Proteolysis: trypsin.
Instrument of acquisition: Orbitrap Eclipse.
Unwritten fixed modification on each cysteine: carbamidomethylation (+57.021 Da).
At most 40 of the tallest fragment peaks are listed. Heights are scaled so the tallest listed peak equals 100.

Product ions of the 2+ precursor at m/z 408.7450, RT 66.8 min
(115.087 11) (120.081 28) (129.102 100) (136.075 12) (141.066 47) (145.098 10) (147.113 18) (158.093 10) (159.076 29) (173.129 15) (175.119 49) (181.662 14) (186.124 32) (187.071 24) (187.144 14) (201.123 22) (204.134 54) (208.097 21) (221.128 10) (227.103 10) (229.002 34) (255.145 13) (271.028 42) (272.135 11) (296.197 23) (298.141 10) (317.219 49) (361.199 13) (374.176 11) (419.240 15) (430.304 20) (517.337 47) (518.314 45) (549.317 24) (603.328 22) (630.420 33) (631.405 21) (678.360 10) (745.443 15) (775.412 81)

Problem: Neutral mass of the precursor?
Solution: With 1.00728 as the proton mass, (m/z − 1.00728) × 2 = 815.475 Da.

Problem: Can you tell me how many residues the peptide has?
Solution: It has 8 residues.

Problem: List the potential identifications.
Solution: ADLSLLGK
ID confidence: very high, 99%
Alternative assignments: none

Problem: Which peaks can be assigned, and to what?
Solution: 129.102: y1-H2O, 147.113: y1, 159.076: a2, 186.124: y2-H2O, 187.071: b2, 204.134: y2, 317.219: y3, 430.304: y4, 517.337: y5, 630.420: y6, 745.443: y7